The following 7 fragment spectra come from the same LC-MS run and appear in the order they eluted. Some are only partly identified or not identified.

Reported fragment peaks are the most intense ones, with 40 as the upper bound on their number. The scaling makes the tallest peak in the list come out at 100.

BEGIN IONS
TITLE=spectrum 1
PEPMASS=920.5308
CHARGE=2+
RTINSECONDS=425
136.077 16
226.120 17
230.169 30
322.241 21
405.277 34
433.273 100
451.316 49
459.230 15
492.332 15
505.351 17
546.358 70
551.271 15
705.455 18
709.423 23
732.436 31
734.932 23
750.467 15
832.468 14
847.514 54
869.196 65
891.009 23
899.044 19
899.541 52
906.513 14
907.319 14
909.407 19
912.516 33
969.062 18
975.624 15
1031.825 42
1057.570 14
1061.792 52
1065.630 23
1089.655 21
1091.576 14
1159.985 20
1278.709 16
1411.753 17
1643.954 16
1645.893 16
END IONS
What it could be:
1. [TMTpro]-QIWRIEGSDK[TMTpro], 60%
2. something unlisted, 40%
Fragment annotation:
405.28	a1
433.27	b1
451.32	y1
546.36	b2
732.44	b3

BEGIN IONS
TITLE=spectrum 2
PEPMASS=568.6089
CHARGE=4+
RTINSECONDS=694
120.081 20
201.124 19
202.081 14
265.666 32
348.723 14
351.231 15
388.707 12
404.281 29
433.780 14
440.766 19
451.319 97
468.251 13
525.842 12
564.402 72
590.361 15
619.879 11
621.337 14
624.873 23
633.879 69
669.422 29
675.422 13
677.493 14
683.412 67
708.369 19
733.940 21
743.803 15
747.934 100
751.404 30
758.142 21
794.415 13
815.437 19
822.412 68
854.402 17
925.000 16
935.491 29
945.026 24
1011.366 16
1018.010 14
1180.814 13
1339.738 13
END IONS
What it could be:
1. [TMTpro]-K[TMTpro]EALESVEVLIK[TMTpro] isolated at M+1, 99%
Fragment annotation:
433.78	b2²⁺
451.32	y1
525.84	b4²⁺
564.40	y2
590.36	b5²⁺
624.87	b6-H2O²⁺
633.88	b6²⁺
683.41	b7²⁺
747.93	b8²⁺

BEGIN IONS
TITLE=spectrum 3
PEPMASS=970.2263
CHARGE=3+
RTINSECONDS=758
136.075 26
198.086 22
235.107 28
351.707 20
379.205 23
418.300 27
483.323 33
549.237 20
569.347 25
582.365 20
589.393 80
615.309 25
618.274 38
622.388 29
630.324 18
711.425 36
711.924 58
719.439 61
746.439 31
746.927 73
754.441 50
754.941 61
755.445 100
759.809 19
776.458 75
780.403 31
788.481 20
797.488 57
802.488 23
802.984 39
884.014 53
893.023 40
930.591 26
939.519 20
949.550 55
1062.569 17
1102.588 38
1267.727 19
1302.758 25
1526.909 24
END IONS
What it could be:
1. [TMTpro]-K[TMTpro]LDIVEDSIYIAYGPNGK[TMTpro] isolated at M+1, 99%
Fragment annotation:
136.08	immonium Y
235.11	int. AY
351.71	y4-NH3²⁺
483.32	b3²⁺
589.39	b5²⁺
622.39	y3
711.43	b7²⁺
711.92	b7²⁺ 13C
719.44	y4
746.44	b8-NH3²⁺
754.94	b8²⁺
755.45	b8²⁺ 13C
776.46	y5
802.49	b9-H2O²⁺
802.98	b9-NH3²⁺
884.01	b10-H2O²⁺
893.02	b10²⁺
939.52	y6
949.55	b11²⁺

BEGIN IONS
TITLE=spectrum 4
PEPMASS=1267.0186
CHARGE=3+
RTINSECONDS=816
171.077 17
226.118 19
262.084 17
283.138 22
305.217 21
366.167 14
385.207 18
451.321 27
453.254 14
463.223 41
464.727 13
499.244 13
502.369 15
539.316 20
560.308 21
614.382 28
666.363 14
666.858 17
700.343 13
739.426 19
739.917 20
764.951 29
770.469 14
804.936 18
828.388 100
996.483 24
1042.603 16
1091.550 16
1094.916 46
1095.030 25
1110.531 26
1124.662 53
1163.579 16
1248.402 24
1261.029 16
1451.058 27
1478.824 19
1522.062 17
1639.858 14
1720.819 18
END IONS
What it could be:
1. [TMTpro]-LAQEGSEVNVIGIGTSVVTC[Carbamidomethyl]PQQPSLGGVYK[TMTpro] isolated at M+3, 45%
2. [TMTpro]-LAQEGSEVNVIGIGTSVVTC[Carbamidomethyl]PQQ[Deamidated]PSLGGVYK[TMTpro] isolated at M+2, 5%
3. [TMTpro]-LAQEGSEVNVIGIGTSVVTC[Carbamidomethyl]PQ[Deamidated]QPSLGGVYK[TMTpro] isolated at M+2, 5%
4. something unlisted, 45%
The extra dalton could be deamidation or an isotope peak.
Fragment annotation, assuming the first:
451.32	y1
614.38	y2
739.43	y11²⁺
770.47	y4
1124.66	y8

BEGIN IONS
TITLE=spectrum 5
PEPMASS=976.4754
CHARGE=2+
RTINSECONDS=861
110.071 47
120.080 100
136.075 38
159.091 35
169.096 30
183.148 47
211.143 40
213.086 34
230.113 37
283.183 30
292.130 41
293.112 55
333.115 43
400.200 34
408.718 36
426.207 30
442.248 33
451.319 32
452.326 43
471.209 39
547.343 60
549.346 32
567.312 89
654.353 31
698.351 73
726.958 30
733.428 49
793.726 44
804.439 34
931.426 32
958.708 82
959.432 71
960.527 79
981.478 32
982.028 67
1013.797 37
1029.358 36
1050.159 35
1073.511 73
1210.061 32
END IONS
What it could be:
1. [TMTpro]-FDMTC[Carbamidomethyl]LPLASTTQY, 60%
2. something unlisted, 40%
Fragment annotation:
120.08	immonium F
136.08	immonium Y
292.13	y2-H2O
293.11	y2-NH3
567.31	b2
698.35	b3
959.43	b5

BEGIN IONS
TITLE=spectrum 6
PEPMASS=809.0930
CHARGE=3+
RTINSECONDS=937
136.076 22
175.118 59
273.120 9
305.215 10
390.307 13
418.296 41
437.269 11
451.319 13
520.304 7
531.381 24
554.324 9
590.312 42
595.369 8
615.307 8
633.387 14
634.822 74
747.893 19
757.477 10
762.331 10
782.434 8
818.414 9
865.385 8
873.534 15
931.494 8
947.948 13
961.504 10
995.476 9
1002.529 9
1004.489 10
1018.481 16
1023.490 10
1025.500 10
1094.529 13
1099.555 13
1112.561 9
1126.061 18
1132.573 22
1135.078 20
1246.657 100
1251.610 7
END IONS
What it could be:
1. [TMTpro]-LLPETPSDPFAIWQITDR + a sodium ion in place of a proton (+21.982 Da) (site open), 40%
2. something unlisted, 60%
Fragment annotation:
175.12	y1
273.12	y2-NH3
305.22	tag ion
418.30	b1
531.38	b2
615.31	y5-NH3
757.48	b4
818.41	y6
931.49	y7
947.95	y16²⁺
995.48	y17-H2O²⁺
1002.53	y8
1004.49	y17²⁺
1132.57	y9-NH3
1246.66	y10

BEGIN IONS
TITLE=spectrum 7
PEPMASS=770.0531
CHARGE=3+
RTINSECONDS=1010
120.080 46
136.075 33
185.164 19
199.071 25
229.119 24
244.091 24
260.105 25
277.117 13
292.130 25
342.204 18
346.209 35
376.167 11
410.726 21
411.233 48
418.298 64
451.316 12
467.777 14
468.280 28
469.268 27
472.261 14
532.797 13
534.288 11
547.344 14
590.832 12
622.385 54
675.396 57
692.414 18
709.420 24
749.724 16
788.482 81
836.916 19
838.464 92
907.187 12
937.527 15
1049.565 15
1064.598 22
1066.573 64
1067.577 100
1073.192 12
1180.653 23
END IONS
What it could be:
1. [TMTpro]-LEQLFEMADQYQYQVV, 85%
2. something unlisted, 15%
Error: -1.9 ppm
Fragment annotation:
120.08	immonium F
136.08	immonium Y
418.30	b1
547.34	b2
675.40	b3
788.48	b4
1064.60	b6

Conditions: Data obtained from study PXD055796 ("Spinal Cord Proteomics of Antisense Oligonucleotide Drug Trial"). The biological source of the sample is Homo sapiens. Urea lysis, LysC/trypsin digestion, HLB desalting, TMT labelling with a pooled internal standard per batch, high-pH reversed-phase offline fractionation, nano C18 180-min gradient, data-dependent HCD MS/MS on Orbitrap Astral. The digesting enzyme was trypsin. Data were collected with HCD fragmentation on Orbitrap Astral.